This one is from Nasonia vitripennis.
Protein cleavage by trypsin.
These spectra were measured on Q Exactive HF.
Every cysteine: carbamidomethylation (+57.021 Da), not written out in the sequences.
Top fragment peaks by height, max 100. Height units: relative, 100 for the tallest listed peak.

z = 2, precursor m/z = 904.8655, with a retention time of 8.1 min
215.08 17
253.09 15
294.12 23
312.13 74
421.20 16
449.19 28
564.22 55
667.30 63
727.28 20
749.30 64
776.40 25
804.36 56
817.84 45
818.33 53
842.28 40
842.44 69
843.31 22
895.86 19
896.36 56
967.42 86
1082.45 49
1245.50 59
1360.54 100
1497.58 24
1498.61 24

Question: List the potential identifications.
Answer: SSHHDYDYHGSSSSSR - 99%

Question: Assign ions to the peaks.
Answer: y7 = 667.30, y8 = 804.36, y9 = 967.42, y10 = 1082.45, y11 = 1245.50, y12 = 1360.54, y13 = 1497.58, y13 2+ = 749.30, y14 2+ = 817.84, b3 = 312.13, b4 = 449.19, b5 = 564.22, b6 = 727.28, b3-H2O = 294.12, a4 = 421.20, precursor-H2O 2+ = 895.86, precursor-NH3 2+ = 896.36, internal HD = 253.09